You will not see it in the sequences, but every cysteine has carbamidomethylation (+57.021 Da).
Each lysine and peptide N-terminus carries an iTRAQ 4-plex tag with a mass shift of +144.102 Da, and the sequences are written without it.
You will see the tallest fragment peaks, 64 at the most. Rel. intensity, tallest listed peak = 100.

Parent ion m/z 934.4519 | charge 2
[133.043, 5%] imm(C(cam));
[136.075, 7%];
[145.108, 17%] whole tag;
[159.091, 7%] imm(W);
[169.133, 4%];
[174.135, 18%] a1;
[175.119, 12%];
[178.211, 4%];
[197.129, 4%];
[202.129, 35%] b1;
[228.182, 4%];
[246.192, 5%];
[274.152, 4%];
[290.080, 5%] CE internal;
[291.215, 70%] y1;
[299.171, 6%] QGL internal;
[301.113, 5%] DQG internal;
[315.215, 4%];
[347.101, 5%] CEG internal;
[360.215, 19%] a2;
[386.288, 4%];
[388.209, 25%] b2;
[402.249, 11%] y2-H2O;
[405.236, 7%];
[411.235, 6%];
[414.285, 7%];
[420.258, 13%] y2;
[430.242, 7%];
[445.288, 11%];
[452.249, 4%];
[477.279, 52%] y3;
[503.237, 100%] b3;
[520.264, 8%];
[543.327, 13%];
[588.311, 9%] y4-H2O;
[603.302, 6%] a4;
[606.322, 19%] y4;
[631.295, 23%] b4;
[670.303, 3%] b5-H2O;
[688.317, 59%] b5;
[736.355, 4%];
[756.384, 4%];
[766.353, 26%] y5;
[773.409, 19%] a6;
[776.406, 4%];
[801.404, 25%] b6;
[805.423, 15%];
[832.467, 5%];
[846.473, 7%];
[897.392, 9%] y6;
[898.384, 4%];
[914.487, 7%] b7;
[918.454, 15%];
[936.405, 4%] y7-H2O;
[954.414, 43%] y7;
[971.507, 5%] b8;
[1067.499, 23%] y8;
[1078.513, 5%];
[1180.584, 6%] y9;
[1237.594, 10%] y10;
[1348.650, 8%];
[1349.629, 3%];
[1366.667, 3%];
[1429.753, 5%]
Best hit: GWDQGLLGMCEGEK
Probability: 99%
Modified residues: only the fixed ones

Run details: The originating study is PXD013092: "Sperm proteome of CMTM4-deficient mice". The origin of the sample is Mus musculus. The sample: material: sperm; itraq mix: Cmtm4 knockout and wild type. Enzyme: trypsin. Mass spectrometer: Q Exactive.